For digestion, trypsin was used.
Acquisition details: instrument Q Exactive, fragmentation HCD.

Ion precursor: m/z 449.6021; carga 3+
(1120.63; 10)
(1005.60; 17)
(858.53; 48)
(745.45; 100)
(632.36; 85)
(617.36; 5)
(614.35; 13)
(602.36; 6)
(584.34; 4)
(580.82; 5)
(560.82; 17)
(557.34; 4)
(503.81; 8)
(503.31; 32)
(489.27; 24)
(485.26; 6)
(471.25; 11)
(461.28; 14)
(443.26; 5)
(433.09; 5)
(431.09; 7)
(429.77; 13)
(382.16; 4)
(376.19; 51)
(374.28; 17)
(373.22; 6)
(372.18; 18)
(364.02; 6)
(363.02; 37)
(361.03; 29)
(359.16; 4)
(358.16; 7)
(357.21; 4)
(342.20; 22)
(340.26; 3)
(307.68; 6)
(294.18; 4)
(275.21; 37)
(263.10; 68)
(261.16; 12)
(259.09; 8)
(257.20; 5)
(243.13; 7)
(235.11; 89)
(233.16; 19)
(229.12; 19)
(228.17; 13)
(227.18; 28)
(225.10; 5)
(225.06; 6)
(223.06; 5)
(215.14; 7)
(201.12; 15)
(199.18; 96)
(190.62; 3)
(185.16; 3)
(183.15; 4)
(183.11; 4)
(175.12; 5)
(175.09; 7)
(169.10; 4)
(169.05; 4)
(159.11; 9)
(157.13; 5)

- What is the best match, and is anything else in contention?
  LLDFLIEEVKK - 99%

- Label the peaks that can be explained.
  199.18 a2
201.12 LD-CO internal
215.14 IE-CO internal
227.18 b2
228.17 VK internal
229.12 LD internal
233.16 FL-CO internal
235.11 DF-CO internal
243.13 IE internal
257.20 y2-H2O
259.09 EE internal
261.16 FL internal
263.10 DF internal
275.21 y2
307.68 y5-H2O(2+)
342.20 b3
357.21 EVK internal
372.18 IEE internal
373.22 y6(2+)
374.28 y3
376.19 LDF internal
429.77 y7(2+)
461.28 a4
485.26 LIEE internal
489.27 b4
503.31 y4
560.82 y9(2+)
584.34 b5-H2O
602.36 b5
614.35 y5-H2O
617.36 y10(2+)
632.36 y5
745.45 y6
858.53 y7
1005.60 y8
1120.63 y9